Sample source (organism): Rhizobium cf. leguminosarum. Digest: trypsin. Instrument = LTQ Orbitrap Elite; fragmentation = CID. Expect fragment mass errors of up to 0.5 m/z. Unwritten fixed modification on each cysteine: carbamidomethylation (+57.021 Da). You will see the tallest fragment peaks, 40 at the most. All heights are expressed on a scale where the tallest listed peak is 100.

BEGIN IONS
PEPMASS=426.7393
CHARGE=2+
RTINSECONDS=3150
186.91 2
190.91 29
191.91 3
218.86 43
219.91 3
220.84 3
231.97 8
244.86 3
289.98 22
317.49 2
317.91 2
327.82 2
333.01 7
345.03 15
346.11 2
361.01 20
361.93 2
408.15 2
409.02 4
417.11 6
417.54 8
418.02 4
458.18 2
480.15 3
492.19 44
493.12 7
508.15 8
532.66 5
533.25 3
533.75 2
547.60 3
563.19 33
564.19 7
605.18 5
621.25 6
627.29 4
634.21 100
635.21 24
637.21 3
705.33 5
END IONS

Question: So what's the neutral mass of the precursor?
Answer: 851.464 Da, calculated as (m/z − 1.00728) × 2.

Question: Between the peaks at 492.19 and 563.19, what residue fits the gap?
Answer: That is a gap of 71.00, so it matches alanine (A) (residue mass 71.04).

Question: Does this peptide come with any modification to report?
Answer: No, there is none to report.

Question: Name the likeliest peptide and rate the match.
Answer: FAAAFLGR
Probability correct: 99%

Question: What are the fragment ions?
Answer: 634.21 [y6], 492.19 [y4], 218.86 [b2], 563.19 [y5], 190.91 [a2], 635.21 [y6 M+1], 289.98 [b3], 361.01 [b4], 345.03 [y3], 231.97 [y2], 508.15 [b5], 333.01 [a4], 564.19 [y5 M+1], 493.12 [y4 M+1], 621.25 [b6], 705.33 [y7], 480.15 [a5], 361.93 [b4 M+1]